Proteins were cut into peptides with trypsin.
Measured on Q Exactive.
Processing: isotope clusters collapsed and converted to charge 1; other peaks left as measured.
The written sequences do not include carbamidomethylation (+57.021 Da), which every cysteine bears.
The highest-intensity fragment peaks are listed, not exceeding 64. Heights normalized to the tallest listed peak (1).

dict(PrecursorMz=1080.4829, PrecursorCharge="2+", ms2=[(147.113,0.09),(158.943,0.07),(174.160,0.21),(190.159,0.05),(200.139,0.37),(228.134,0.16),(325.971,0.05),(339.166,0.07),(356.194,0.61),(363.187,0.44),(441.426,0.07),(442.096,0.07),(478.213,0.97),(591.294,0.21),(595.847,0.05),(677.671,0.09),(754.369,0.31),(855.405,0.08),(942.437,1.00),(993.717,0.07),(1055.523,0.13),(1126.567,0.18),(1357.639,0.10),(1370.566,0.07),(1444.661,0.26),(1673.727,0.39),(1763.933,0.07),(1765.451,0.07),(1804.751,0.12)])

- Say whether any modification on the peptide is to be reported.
  Yes, namely deamidation on N16.

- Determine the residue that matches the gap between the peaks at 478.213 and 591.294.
  The residue matching the gap of 113.081 is leucine or isoleucine (L/I), residue mass 113.084.

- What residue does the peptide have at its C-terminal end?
  K (lysine).

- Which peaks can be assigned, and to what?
  147.11 y1 +K, 363.19 y3 +SE, 478.21 y4 +N[+0.9840], 591.29 y5 +L, 754.37 y6 +Y, 855.41 y7 +T, 942.44 y8 +S, 1055.52 y9 +I, 1126.57 y10 +A, 1357.64 y12 +CA, 1444.66 y13 +S, 1673.73 y15 +ND, 1804.75 y16 +M, 228.13 b2 +NL, 356.19 b3 +Q, 339.17 b3-NH3, 200.14 a2

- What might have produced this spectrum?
  NLQMNDSCAAISTYLN[+0.9840]SEK, probability 99%

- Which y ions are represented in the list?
  y1, y3, y4, y5, y6, y7, y8, y9, y10, y12, y13, y15 and y16.

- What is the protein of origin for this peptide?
  HMG box domain-containing protein (penr-1, O16487), residues 136 to 154.

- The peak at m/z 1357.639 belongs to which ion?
  You are looking at y12 at m/z 1357.639, which corresponds to the last 12 residues (CAAISTYLNSEK), charge 1+.

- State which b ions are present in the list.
  b2 and b3.